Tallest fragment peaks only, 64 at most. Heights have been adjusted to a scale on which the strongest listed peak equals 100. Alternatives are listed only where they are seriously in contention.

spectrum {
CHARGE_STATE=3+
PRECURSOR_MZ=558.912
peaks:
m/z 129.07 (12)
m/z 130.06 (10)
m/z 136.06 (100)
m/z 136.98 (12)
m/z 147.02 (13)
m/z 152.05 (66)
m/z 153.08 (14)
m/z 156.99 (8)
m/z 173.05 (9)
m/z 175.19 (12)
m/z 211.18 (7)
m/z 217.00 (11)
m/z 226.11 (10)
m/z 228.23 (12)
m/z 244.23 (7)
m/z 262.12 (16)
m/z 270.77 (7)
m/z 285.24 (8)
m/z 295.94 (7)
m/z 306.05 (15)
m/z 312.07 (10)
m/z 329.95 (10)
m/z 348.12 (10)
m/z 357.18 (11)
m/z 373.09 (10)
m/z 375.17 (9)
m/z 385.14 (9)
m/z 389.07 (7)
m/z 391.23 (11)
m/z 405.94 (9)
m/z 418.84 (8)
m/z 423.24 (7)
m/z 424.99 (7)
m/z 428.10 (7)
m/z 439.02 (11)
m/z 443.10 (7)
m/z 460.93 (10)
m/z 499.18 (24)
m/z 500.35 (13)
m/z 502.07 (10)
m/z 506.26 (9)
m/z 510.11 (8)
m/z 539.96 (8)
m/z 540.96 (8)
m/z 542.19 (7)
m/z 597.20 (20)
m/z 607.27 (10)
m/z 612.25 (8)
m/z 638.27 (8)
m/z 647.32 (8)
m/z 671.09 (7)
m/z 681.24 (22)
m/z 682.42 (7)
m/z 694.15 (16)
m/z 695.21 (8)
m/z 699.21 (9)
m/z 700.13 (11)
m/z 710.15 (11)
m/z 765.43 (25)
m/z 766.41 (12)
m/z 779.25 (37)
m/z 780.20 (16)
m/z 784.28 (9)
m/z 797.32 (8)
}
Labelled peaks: y1+ = 147.02, y2+ = 262.12, y3+ = 391.23, y5+ = 607.27, y6+ = 694.15, y10++ = 539.96, b2+ = 228.23, b6+ = 710.15, b7+ = 797.32, y2-H2O+ = 244.23, b2-NH3+ = 211.18, b5-H3PO4+ = 499.18, b6-H3PO4+ = 612.25, b7-H2O+ = 779.25, a1+ or y1-H2O+ = 129.07, b5+ or y11++ = 597.20, y6+ 13C = 695.21, b7-H2O+ 13C = 780.20
Interpretation: RAS[Phospho]SDLSIASSEEDK
Confidence: toss-up
Other possibilities: RASS[Phospho]DLSIASSEEDK (toss-up)
Source protein: STE20-like serine/threonine-protein kinase (Slk, O54988)
Location: 338-352
Protein's organism: Mus musculus
Neutral mass: 1673.714 Da

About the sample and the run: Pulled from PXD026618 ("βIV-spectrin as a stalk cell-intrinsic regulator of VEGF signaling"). The material is from Mus musculus. Run on Orbitrap Fusion Lumos. Fragment masses are of low resolution, good to about 0.5 m/z.